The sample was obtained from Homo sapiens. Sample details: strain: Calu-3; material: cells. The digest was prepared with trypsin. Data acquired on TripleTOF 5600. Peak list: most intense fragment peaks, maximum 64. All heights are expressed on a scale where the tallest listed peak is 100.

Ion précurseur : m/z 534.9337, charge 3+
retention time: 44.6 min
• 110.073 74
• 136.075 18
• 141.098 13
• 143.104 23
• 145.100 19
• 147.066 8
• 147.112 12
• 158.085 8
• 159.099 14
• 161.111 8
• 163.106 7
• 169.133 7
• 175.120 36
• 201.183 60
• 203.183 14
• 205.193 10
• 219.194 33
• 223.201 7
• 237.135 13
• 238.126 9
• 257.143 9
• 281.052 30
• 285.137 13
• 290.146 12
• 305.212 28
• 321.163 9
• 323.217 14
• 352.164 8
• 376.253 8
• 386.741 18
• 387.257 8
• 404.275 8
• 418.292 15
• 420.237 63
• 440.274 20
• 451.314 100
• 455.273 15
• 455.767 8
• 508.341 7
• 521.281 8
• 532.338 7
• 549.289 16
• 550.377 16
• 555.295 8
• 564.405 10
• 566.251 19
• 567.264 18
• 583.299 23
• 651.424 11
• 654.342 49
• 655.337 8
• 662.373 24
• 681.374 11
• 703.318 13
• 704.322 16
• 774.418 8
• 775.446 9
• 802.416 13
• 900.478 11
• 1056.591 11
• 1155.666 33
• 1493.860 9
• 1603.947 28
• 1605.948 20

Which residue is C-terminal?
It is arginine (R).

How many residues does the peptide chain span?
Residue count: 10.

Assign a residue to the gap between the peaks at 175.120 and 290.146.
Observed 115.026, residue mass 115.027, matched to aspartate (D).

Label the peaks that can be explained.
175.120 → y1 +R
290.146 → y2 +D
566.251 → y4 +FE
703.318 → y5 +H
352.164 → y5(2+)
420.237 → b1 +(+304.21)-D
583.299 → b2 +Y
654.342 → b3 +A
900.478 → b5 +FV
110.073 → Imm-H
136.075 → Imm-Y
305.212 → cleaved tag

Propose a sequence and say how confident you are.
(+304.21)-DYAFVHFEDR (99%)

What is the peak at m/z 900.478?
m/z 900.478 is identified as b5, representing the first 5 residues (DYAFV), charge 1+.

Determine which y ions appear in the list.
y1, y2, y4 and y5.